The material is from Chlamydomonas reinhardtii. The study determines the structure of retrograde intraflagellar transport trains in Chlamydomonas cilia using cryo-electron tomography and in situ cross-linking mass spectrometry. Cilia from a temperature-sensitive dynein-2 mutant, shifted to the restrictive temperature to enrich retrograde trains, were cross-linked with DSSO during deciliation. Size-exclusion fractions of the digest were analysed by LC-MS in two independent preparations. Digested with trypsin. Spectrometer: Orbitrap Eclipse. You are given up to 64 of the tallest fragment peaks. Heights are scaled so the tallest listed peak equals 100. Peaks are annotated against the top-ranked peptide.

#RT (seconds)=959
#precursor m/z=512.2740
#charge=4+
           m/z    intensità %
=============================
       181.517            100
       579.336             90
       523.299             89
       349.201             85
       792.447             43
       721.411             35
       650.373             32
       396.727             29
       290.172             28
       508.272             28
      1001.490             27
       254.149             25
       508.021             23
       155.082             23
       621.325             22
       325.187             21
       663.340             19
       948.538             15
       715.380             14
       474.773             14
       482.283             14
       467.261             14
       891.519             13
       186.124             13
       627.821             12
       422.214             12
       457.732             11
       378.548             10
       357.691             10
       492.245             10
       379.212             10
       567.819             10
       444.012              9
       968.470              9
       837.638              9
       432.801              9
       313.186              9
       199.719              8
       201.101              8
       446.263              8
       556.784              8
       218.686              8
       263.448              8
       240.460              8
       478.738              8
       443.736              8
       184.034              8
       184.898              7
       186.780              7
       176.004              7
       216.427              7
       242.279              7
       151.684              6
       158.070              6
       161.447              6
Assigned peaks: 482.28 (y4), 579.34 (y5 +P), 290.17 (y5²⁺), 650.37 (y6 +A), 721.41 (y7 +A), 792.45 (y8 +A), 396.73 (y8²⁺), 891.52 (y9 +V), 446.26 (y9²⁺), 948.54 (y10 +G), 474.77 (y10²⁺), 523.30 (y11²⁺ +P), 349.20 (y11³⁺), 186.12 (b2 +GK), 357.69 (b7²⁺), 422.21 (b8²⁺ +E), 457.73 (b9²⁺ +A), 1001.49 (b10 +S), 627.82 (b13²⁺ +PGV), 663.34 (b14²⁺ +A), 492.25 (b10-H2O²⁺), 508.02 (precursor-NH3⁴⁺), 155.08 (int. PG), 254.15 (int. PGV), 313.19 (int. VAAA), 325.19 (int. PGVA), 467.26 (int. PGVAAA), 508.27 (precursor-NH3⁴⁺ iso1)
Best hit: GKGKDEVEASPGVAAAPHAVR (very high)
Mods: none; Molecular formula: C87H144N28O29; Explained intensity: 70%; Protein's organism: Chlamydomonas reinhardtii; Observed mass: 2045.067 Da; Order not shown by the fragments: G1-K2, G3-V7, H18-R21